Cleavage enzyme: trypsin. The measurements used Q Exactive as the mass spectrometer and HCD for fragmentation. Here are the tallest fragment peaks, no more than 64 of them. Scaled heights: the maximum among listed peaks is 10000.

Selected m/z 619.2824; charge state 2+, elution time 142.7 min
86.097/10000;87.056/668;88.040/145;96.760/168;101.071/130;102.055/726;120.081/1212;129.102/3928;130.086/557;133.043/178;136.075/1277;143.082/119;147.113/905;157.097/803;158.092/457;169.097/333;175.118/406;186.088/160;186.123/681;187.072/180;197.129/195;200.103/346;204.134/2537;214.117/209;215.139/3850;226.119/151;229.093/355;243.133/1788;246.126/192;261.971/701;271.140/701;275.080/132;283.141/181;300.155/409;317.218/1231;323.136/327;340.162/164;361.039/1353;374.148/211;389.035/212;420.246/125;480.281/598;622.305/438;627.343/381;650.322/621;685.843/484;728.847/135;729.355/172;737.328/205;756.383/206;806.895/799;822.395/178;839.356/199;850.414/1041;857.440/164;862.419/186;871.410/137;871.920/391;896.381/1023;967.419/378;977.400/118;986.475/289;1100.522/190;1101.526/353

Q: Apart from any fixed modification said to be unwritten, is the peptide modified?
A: Yes. Modification list: carbamidomethylation on C7.

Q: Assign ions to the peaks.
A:
  175.118 y1 +R
  622.305 y4 +WNF
  839.356 y6 +GC[Carbamidomethyl]
  896.381 y7 +G
  967.419 y8 +A
  157.097 b2 +GV
  271.140 b3 +N
  158.092 y1-17
  129.102 a2
  186.088 AGG internal
  275.080 GGC[Carbamidomethyl] internal
  87.056 immonium N
  120.081 immonium F
  133.043 immonium C(cam)

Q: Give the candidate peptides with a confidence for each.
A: GVNAGGC[Carbamidomethyl]WNFR
Match confidence: 0.99
Further peaks fit a co-eluting peptide: IEGVNNKNETEFYLGK (3+, m/z 618.98): y1 147.113, y2 204.134, b2 243.133, b3 300.155, y3 317.218, y4 480.281, y7 857.440, y8 986.475, y9 1100.522